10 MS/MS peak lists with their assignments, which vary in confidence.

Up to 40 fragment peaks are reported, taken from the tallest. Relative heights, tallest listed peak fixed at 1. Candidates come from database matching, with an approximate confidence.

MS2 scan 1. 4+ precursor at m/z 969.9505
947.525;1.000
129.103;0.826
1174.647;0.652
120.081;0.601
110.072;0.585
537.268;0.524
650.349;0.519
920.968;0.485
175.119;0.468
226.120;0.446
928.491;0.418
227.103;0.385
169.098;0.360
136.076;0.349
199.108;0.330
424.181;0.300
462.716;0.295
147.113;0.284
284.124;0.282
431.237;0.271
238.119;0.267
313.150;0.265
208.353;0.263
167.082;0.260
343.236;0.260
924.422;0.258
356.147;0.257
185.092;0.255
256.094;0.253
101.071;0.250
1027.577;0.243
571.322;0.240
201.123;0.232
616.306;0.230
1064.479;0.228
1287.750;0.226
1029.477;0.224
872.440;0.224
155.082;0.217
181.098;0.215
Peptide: none found

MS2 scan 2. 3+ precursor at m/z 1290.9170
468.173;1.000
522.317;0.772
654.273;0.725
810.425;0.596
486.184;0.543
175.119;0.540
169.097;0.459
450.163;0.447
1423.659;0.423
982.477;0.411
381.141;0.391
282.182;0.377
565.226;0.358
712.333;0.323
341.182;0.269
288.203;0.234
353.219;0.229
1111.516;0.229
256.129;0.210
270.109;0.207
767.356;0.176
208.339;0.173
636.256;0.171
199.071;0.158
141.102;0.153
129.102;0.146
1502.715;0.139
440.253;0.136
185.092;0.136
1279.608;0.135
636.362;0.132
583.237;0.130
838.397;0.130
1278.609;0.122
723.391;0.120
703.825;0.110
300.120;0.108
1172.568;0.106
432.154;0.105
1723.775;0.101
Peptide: unassigned

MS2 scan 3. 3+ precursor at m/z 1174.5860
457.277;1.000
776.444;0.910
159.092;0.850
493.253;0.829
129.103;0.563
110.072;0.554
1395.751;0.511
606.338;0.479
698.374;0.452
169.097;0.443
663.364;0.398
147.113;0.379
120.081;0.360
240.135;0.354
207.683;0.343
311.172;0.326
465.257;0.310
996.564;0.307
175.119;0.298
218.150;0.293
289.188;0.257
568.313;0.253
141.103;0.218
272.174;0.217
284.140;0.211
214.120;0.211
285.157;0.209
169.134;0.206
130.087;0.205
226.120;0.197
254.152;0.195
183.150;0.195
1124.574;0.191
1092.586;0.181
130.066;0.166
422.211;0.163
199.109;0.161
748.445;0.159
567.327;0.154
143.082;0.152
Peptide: AAAAAHIGLPATSTWGTGS[+79.9663]PVGAPASGSPWKQPAAAK at M+1 [0.45]; AAAAAHIGLPATS[+79.9663]TWGTGSPVGAPASGSPWKQPAAAK at M+1 [0.15]; AAAAAHIGLPAT[+79.9663]STWGTGSPVGAPASGSPWKQPAAAK at M+1 [0.10]; AAAAAHIGLPATST[+79.9663]WGTGSPVGAPASGSPWKQPAAAK at M+1 [0.10]
Localization is not certain.
Fragment annotation (best match):
457.277;1.000 y(5)
776.444;0.910 b(9)
159.092;0.850 imm W
493.253;0.829 b(6)
129.103;0.563 y(1)-H2O
110.072;0.554 imm H
1395.751;0.511 y(14)
606.338;0.479 b(7)
698.374;0.452 y(14)^2+
169.097;0.443 internal PA
663.364;0.398 b(8)
147.113;0.379 y(1)
120.081;0.360 ?
240.135;0.354 internal APA
207.683;0.343 ?
311.172;0.326 internal PAAA
465.257;0.310 a(6)
996.564;0.307 y(9)
175.119;0.298 ?
218.150;0.293 y(2)
289.188;0.257 y(3)
568.313;0.253 y(6)-NH3
141.103;0.218 internal PA-CO
272.174;0.217 ?
284.140;0.211 internal PW
214.120;0.211 b(3)
285.157;0.209 b(4)
169.134;0.206 ?
130.087;0.205 y(1)-NH3
226.120;0.197 internal QP
254.152;0.195 internal PVG
183.150;0.195 ?
1124.574;0.191 ?
1092.586;0.181 ?
130.066;0.166 ?
422.211;0.163 ?
199.109;0.161 ?
748.445;0.159 a(9)
567.327;0.154 ?
143.082;0.152 b(2)

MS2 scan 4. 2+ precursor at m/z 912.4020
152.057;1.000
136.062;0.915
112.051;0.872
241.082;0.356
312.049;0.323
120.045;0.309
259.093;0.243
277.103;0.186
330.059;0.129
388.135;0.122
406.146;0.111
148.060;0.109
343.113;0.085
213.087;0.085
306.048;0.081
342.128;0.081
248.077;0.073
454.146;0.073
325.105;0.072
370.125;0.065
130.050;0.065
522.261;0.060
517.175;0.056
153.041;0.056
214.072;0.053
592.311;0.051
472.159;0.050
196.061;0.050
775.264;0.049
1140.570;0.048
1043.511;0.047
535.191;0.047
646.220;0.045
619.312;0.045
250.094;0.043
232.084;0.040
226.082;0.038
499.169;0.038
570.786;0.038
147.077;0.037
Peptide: TSTNT[+79.9663]PPPPAADTGASTR at M+2 [0.40]; TS[+79.9663]TN[+0.9840]TPPPPAADTGASTR at M+1 [0.05]; T[+79.9663]STNTPPPPAADTGASTR at M+2 [0.05]
Fragment annotation (best match):
152.057;1.000 ?
136.062;0.915 ?
112.051;0.872 ?
241.082;0.356 ?
312.049;0.323 ?
120.045;0.309 ?
259.093;0.243 ?
277.103;0.186 ?
330.059;0.129 ?
388.135;0.122 ?
406.146;0.111 ?
148.060;0.109 ?
343.113;0.085 ?
213.087;0.085 ?
306.048;0.081 ?
342.128;0.081 ?
248.077;0.073 ?
454.146;0.073 ?
325.105;0.072 ?
370.125;0.065 ?
130.050;0.065 ?
522.261;0.060 y(11)^2+
517.175;0.056 ?
153.041;0.056 ?
214.072;0.053 ?
592.311;0.051 y(6)
472.159;0.050 ?
196.061;0.050 ?
775.264;0.049 ?
1140.570;0.048 y(12)
1043.511;0.047 y(11)
535.191;0.047 ?
646.220;0.045 ?
619.312;0.045 y(13)^2+
250.094;0.043 ?
232.084;0.040 ?
226.082;0.038 ?
499.169;0.038 ?
570.786;0.038 y(12)^2+
147.077;0.037 ?

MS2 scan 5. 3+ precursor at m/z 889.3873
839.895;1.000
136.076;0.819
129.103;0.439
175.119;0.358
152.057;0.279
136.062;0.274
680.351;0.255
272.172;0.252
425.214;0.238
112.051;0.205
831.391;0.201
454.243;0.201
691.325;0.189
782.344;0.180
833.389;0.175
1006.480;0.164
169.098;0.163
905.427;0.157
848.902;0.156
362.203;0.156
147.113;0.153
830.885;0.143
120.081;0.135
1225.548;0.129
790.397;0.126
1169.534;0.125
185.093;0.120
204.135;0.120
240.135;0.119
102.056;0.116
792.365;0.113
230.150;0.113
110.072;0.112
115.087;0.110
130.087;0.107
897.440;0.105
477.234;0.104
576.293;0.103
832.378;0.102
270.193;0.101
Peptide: TKS[+79.9663]PAAAGESGSESGVYTDVDVDSAGK at M+1 [0.70]; TKSPAAAGES[+79.9663]GSESGVYTDVDVDSAGK at M+1 [0.05]; TKSPAAAGESGSES[+79.9663]GVYTDVDVDSAGK at M+1 [0.05]; TKSPAAAGESGS[+79.9663]ESGVYTDVDVDSAGK at M+1 [0.05]
Localization is not certain.
Fragment annotation (best match):
839.895;1.000 ?
136.076;0.819 imm Y
129.103;0.439 y(1)-H2O
175.119;0.358 ?
152.057;0.279 ?
136.062;0.274 ?
680.351;0.255 ?
272.172;0.252 ?
425.214;0.238 ?
112.051;0.205 ?
831.391;0.201 ?
454.243;0.201 ?
691.325;0.189 y(7)
782.344;0.180 ?
833.389;0.175 ?
1006.480;0.164 y(10)
169.098;0.163 ?
905.427;0.157 y(9)
848.902;0.156 ?
362.203;0.156 y(4)
147.113;0.153 y(1)
830.885;0.143 ?
120.081;0.135 ?
1225.548;0.129 ?
790.397;0.126 y(8)
1169.534;0.125 y(11)
185.093;0.120 ?
204.135;0.120 y(2)
240.135;0.119 internal PAA
102.056;0.116 imm E
792.365;0.113 ?
230.150;0.113 b(2)
110.072;0.112 ?
115.087;0.110 ?
130.087;0.107 y(1)-NH3
897.440;0.105 ?
477.234;0.104 y(5)
576.293;0.103 y(6)
832.378;0.102 ?
270.193;0.101 ?

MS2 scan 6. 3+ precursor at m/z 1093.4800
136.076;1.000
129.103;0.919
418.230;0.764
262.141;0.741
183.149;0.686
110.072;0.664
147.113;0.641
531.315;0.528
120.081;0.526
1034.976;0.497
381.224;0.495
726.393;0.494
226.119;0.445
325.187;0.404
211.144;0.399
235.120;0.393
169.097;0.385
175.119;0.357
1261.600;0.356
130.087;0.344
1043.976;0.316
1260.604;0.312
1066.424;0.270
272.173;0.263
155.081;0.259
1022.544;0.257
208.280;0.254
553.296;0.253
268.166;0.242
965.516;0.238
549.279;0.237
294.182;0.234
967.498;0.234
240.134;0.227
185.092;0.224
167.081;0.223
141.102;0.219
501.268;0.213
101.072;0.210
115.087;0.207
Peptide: RTYAS[+79.9663]ENDM[+15.9949]PSEGSYPINFGPAAPFTPHK at M+1 [0.35]; RT[+79.9663]YASENDM[+15.9949]PSEGSYPINFGPAAPFTPHK at M+1 [0.15]
Localization is not certain.
Fragment annotation (best match):
136.076;1.000 imm Y
129.103;0.919 y(1)-H2O
418.230;0.764 ?
262.141;0.741 ?
183.149;0.686 ?
110.072;0.664 imm H
147.113;0.641 y(1)
531.315;0.528 ?
120.081;0.526 imm F
1034.976;0.497 ?
381.224;0.495 y(3)
726.393;0.494 y(6)
226.119;0.445 internal GPA
325.187;0.404 internal PIN
211.144;0.399 ?
235.120;0.393 ?
169.097;0.385 ?
175.119;0.357 ?
1261.600;0.356 ?
130.087;0.344 y(1)-NH3
1043.976;0.316 ?
1260.604;0.312 ?
1066.424;0.270 b(9)-H3PO4
272.173;0.263 ?
155.081;0.259 ?
1022.544;0.257 y(10)
208.280;0.254 ?
553.296;0.253 ?
268.166;0.242 ?
965.516;0.238 y(9)
549.279;0.237 ?
294.182;0.234 ?
967.498;0.234 ?
240.134;0.227 internal PAA
185.092;0.224 ?
167.081;0.223 ?
141.102;0.219 ?
501.268;0.213 ?
101.072;0.210 ?
115.087;0.207 ?

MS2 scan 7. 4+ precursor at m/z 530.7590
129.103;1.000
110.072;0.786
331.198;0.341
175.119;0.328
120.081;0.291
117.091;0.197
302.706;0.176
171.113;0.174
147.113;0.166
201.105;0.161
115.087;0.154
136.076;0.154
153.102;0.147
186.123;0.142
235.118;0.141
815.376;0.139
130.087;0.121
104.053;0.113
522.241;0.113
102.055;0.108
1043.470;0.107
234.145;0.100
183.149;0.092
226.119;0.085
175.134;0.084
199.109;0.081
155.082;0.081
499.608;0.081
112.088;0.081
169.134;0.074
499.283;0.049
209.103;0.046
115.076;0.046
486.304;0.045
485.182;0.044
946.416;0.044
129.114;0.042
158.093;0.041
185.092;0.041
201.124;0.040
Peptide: TPGKSS[+79.9663]PVKLPMSEMHPSK at M+2 [0.75]; TPGKS[+79.9663]SPVKLPMSEMHPSK at M+2 [0.15]
Localization is not certain.
Fragment annotation (best match):
129.103;1.000 y(1)-H2O
110.072;0.786 imm H
331.198;0.341 y(3)
175.119;0.328 ?
120.081;0.291 ?
117.091;0.197 ?
302.706;0.176 ?
171.113;0.174 a(2)
147.113;0.166 y(1)
201.105;0.161 ?
115.087;0.154 ?
136.076;0.154 ?
153.102;0.147 ?
186.123;0.142 ?
235.118;0.141 ?
815.376;0.139 y(7)
130.087;0.121 y(1)-NH3
104.053;0.113 imm M
522.241;0.113 y(9)^2+
102.055;0.108 imm E
1043.470;0.107 y(9)
234.145;0.100 y(2)
183.149;0.092 ?
226.119;0.085 y(4)-NH3^2+
175.134;0.084 ?
199.109;0.081 b(2)
155.082;0.081 ?
499.608;0.081 ?
112.088;0.081 ?
169.134;0.074 ?
499.283;0.049 ?
209.103;0.046 ?
115.076;0.046 ?
486.304;0.045 ?
485.182;0.044 internal SEMH
946.416;0.044 y(8)
129.114;0.042 ?
158.093;0.041 ?
185.092;0.041 ?
201.124;0.040 ?

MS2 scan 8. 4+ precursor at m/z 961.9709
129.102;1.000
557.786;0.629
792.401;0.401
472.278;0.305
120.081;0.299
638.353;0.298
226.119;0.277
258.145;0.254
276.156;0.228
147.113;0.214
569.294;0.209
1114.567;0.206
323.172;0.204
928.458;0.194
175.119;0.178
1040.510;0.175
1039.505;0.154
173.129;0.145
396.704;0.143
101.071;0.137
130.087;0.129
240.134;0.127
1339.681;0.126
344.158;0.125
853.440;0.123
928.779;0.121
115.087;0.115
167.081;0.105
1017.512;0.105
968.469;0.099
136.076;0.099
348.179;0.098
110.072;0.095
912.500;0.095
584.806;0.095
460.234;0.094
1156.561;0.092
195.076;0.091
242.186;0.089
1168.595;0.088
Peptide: KAS[+79.9663]VAQISLPSM[+15.9949]LPTSFSPYTMAPQPPQPPPNPDR at M+1 [0.20]; KASVAQIS[+79.9663]LPSMLPTSFSPYTM[+15.9949]APQPPQPPPNPDR at M+1 [0.15]; KAS[+79.9663]VAQISLPSMLPTSFSPYTM[+15.9949]APQPPQPPPNPDR at M+1 [0.10]; KASVAQISLPSMLPTSFSPY[+79.9663]TM[+15.9949]APQPPQPPPNPDR at M+1 [0.05]
Localization is not certain.
Fragment annotation (best match):
129.102;1.000 ?
557.786;0.629 y(10)^2+
792.401;0.401 y(7)
472.278;0.305 ?
120.081;0.299 imm F
638.353;0.298 ?
226.119;0.277 ?
258.145;0.254 ?
276.156;0.228 ?
147.113;0.214 ?
569.294;0.209 ?
1114.567;0.206 y(10)
323.172;0.204 internal PQP
928.458;0.194 ?
175.119;0.178 y(1)
1040.510;0.175 ?
1039.505;0.154 ?
173.129;0.145 ?
396.704;0.143 y(7)^2+
101.071;0.137 imm Q
130.087;0.129 ?
240.134;0.127 ?
1339.681;0.126 y(12)
344.158;0.125 ?
853.440;0.123 ?
928.779;0.121 ?
115.087;0.115 ?
167.081;0.105 ?
1017.512;0.105 y(9)
968.469;0.099 ?
136.076;0.099 imm Y
348.179;0.098 y(6)^2+
110.072;0.095 ?
912.500;0.095 ?
584.806;0.095 ?
460.234;0.094 ?
1156.561;0.092 ?
195.076;0.091 ?
242.186;0.089 ?
1168.595;0.088 b(22)-H3PO4^2+

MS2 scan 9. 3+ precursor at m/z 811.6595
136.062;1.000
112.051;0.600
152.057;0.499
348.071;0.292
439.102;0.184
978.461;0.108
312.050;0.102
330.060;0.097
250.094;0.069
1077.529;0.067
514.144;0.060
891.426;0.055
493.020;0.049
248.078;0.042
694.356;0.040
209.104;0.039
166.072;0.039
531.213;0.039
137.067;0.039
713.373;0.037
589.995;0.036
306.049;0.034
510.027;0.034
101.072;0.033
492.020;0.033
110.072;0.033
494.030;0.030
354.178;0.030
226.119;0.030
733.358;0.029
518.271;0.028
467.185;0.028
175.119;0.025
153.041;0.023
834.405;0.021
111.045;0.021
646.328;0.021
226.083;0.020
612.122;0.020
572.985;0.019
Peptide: HAS[+79.9663]S[+79.9663]S[+79.9663]PPPQQVVSGTSQSQAGR [0.80]
Fragment annotation:
136.062;1.000 ?
112.051;0.600 ?
152.057;0.499 ?
348.071;0.292 ?
439.102;0.184 ?
978.461;0.108 y(10)
312.050;0.102 ?
330.060;0.097 ?
250.094;0.069 ?
1077.529;0.067 y(11)
514.144;0.060 ?
891.426;0.055 y(9)
493.020;0.049 ?
248.078;0.042 ?
694.356;0.040 ?
209.104;0.039 b(2)
166.072;0.039 ?
531.213;0.039 ?
137.067;0.039 ?
713.373;0.037 ?
589.995;0.036 ?
306.049;0.034 ?
510.027;0.034 ?
101.072;0.033 imm Q
492.020;0.033 ?
110.072;0.033 imm H
494.030;0.030 ?
354.178;0.030 ?
226.119;0.030 ?
733.358;0.029 y(7)
518.271;0.028 y(5)
467.185;0.028 ?
175.119;0.025 y(1)
153.041;0.023 ?
834.405;0.021 y(8)
111.045;0.021 ?
646.328;0.021 y(6)
226.083;0.020 ?
612.122;0.020 b(5)-H3PO4
572.985;0.019 ?

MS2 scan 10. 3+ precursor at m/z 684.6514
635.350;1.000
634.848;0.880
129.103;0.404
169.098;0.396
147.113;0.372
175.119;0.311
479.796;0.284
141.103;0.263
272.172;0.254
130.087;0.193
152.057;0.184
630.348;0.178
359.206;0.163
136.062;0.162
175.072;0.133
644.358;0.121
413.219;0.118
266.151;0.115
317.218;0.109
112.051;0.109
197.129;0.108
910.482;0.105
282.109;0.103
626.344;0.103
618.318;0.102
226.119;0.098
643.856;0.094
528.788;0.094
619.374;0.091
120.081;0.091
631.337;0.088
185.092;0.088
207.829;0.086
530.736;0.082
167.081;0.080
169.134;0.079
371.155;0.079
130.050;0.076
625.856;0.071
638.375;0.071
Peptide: DSPALTADERPST[+79.9663]PSEGLK at M+1 [0.35]; DSPALTADERPS[+79.9663]TPSEGLK at M+1 [0.10]; DSPALT[+79.9663]ADERPSTPSEGLK at M+1 [0.10]
Localization is not certain.
Fragment annotation (best match):
635.350;1.000 ?
634.848;0.880 ?
129.103;0.404 y(1)-H2O
169.098;0.396 ?
147.113;0.372 y(1)
175.119;0.311 ?
479.796;0.284 ?
141.103;0.263 ?
272.172;0.254 ?
130.087;0.193 y(1)-NH3
152.057;0.184 ?
630.348;0.178 y(6)
359.206;0.163 ?
136.062;0.162 ?
175.072;0.133 a(2)
644.358;0.121 ?
413.219;0.118 ?
266.151;0.115 ?
317.218;0.109 y(3)
112.051;0.109 ?
197.129;0.108 ?
910.482;0.105 ?
282.109;0.103 b(3)-H2O
626.344;0.103 ?
618.318;0.102 ?
226.119;0.098 ?
643.856;0.094 ?
528.788;0.094 ?
619.374;0.091 ?
120.081;0.091 ?
631.337;0.088 ?
185.092;0.088 ?
207.829;0.086 ?
530.736;0.082 ?
167.081;0.080 ?
169.134;0.079 ?
371.155;0.079 b(4)
130.050;0.076 ?
625.856;0.071 ?
638.375;0.071 ?

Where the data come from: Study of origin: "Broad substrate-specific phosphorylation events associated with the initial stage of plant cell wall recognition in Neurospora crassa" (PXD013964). The sample was sourced from Neurospora crassa. The protease used was trypsin. The measurements were made on Q Exactive.